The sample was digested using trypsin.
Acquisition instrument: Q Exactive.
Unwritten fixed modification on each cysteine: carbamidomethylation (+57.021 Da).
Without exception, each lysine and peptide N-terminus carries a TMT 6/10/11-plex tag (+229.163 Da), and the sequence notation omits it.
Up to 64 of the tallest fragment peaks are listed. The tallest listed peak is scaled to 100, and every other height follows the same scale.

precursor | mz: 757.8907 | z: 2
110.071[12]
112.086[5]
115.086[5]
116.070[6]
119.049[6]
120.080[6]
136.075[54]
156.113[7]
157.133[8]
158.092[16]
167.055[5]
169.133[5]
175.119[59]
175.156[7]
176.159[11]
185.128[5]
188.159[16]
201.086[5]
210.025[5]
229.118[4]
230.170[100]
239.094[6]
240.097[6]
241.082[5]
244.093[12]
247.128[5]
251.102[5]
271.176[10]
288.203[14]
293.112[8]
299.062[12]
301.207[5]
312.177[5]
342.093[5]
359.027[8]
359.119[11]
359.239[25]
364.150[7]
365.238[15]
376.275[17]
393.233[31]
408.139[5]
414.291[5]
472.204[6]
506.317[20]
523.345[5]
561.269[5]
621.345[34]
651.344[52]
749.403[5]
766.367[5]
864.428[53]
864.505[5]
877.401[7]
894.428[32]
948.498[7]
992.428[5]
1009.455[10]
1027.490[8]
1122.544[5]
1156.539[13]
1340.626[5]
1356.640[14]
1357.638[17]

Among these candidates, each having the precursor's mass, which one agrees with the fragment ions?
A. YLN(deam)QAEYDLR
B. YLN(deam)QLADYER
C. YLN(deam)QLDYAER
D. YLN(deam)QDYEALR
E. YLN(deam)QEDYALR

(D)
Matched ions (b and y): 10 for A, 9 for B, 9 for C, 15 for D and 12 for E.

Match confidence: confident
Assignments:
R-NH3 immonium	112.086
Y immonium	136.075
AL-CO internal	157.133
y1-NH3	158.092
y1	175.119
AL internal	185.128
EA internal	201.086
LN(deam) internal	229.118
cleaved tag	230.170
N(deam)Q internal	244.093
y2-NH3	271.176
y2	288.203
YE internal	293.112
N(deam)QD internal	359.119
y3	359.239
YEA internal	364.150
a1	365.238
b1	393.233
DYE internal	408.139
LN(deam)QD internal	472.204
b2	506.317
b3	621.345
y5	651.344
b4	749.403
y6	766.367
b5	864.428
y7-NH3	877.401
y7	894.428
y8-NH3	992.428
y8	1009.455
b6	1027.490
y9	1122.544
b7	1156.539